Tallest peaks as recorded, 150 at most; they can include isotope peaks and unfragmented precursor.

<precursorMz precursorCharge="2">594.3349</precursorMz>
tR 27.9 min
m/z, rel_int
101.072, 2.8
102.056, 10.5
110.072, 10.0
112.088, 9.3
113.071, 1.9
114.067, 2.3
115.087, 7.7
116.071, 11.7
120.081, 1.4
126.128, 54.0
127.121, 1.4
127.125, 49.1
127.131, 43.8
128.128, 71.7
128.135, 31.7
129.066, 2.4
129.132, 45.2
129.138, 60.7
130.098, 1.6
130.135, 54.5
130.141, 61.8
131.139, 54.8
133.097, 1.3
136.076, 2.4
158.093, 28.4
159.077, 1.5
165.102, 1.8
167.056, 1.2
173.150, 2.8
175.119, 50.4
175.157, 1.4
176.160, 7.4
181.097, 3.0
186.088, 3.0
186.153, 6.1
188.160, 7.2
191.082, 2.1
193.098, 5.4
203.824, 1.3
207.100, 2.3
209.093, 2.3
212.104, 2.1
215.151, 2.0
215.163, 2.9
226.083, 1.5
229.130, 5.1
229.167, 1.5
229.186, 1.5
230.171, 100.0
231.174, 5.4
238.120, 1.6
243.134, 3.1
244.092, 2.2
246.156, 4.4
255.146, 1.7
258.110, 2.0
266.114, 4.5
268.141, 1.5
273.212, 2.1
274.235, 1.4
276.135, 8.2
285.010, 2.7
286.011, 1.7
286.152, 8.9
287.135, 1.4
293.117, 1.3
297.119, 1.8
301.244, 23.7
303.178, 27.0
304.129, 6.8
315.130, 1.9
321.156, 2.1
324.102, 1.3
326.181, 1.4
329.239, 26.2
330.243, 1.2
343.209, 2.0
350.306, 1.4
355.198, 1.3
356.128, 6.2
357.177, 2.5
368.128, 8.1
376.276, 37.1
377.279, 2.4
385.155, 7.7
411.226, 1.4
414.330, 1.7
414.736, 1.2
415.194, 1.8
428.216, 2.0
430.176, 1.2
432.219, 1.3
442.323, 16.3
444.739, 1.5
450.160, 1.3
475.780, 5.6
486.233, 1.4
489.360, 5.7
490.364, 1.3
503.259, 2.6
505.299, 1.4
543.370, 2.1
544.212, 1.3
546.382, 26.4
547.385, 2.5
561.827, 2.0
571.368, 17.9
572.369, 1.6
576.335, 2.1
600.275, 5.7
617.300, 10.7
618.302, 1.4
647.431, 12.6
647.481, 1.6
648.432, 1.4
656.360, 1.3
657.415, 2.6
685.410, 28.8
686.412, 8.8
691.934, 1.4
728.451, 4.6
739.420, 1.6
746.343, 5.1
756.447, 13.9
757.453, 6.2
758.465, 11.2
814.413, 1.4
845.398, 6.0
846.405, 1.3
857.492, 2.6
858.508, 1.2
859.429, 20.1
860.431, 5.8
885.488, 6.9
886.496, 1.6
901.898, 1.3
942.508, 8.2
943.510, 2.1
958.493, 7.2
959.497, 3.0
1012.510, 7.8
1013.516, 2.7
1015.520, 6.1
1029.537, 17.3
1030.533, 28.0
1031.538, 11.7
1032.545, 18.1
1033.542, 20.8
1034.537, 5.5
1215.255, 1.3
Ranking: {"(tmt)-VLENAEGAR": "99%"}
Modified residues: a TMT 6/10/11-plex tag on the N-terminus; Theoretical neutral mass: 1186.6509 Da; Precursor mass error: +3.7 ppm; Intensity explained: 70%; Organism: Mus musculus; Residues whose order the peaks leave open: none
Marked peaks:
immonium E: 102.056
immonium R-NH3: 112.088
tag reporter: 126.128
tag reporter: 127.121
tag reporter: 127.125
tag reporter: 127.131
tag reporter: 128.128
tag reporter: 128.135
tag reporter: 129.132
tag reporter: 129.138
tag reporter: 130.135
tag reporter: 130.141
tag reporter: 131.139
y1-NH3: 158.093
y1: 175.119
y2-NH3: 229.130
cleaved tag: 230.171
cleaved tag isotope: 231.174
y2: 246.156
internal-AEG: 258.110
y3-NH3: 286.152
internal-ENA-H2O: 297.119
a1: 301.244
y3: 303.178
internal-ENA: 315.130
b1: 329.239
b1 isotope: 330.243
internal-LEN: 357.177
a2: 414.330
y4-NH3: 415.194
internal-LENA: 428.216
y4: 432.219
b2: 442.323
y5-NH3: 486.233
y5: 503.259
a3: 543.370
b3: 571.368
b3 isotope: 572.369
y6-NH3: 600.275
y6: 617.300
y6 isotope: 618.302
a4: 657.415
b4: 685.410
b4 isotope: 686.412
a5: 728.451
b5-NH3: 739.420
y7: 746.343
b5: 756.447
b5 isotope: 757.453
a6: 857.492
y8: 859.429
y8 isotope: 860.431
b6: 885.488
b6 isotope: 886.496
b7: 942.508
b7 isotope: 943.510

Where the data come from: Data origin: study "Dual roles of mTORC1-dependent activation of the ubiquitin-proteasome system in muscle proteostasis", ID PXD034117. The sample material stems from Mus musculus. Sample details: material: skeletal muscle. Enzyme used for proteolysis: trypsin. Acquired on Q Exactive HF.